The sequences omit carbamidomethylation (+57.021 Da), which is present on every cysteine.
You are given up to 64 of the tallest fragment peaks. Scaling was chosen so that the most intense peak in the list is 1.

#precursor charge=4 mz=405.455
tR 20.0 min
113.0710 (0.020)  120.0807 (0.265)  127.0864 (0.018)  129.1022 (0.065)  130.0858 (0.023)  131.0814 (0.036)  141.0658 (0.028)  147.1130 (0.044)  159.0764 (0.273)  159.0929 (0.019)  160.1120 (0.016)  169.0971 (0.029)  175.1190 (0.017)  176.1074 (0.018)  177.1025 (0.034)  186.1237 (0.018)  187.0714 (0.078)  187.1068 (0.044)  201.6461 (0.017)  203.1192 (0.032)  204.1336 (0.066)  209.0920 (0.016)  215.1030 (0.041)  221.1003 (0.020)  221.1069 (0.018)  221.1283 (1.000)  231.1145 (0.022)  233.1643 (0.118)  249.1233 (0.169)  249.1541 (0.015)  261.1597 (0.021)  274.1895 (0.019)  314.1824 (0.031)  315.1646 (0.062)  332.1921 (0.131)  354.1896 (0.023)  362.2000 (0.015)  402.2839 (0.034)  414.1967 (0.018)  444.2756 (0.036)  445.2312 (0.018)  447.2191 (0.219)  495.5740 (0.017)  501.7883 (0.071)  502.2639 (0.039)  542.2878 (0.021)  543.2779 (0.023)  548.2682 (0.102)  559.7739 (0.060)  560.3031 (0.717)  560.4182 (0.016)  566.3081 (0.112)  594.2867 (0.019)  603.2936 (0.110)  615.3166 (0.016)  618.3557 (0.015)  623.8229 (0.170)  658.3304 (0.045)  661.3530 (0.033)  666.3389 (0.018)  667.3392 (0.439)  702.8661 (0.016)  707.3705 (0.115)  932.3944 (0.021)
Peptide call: VDASDEDRISEVRK
Match probability: 99%
Modifications: none
Protein's organism: Mus musculus
Observed mass: 1617.791 Da
Fragment assignments:
y1-H2O	129.1022
y1-NH3	130.0858
y1	147.1130
a2	187.1068
y3++	201.6461
b2	215.1030
y3	402.2839
y7++	444.2756
y11+++	445.2312
y8++	501.7883
y9++	566.3081
y10-NH3++	615.3166
y5	618.3557
y10++	623.8229
y11-H2O++	658.3304
y11++	667.3392
y12++	702.8661

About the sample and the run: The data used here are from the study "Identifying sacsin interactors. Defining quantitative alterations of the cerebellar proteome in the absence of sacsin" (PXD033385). Organisms in this study: Homo sapiens and Mus musculus. Sample conditions: strain: C57BL/6; material: cerebellum; genotype: Sacs knockout; extract: whole tissue lysate (8 M urea); method: Orbitrap Exploris 480. Proteins were proteolysed with trypsin. Fragmentation was done with HCD.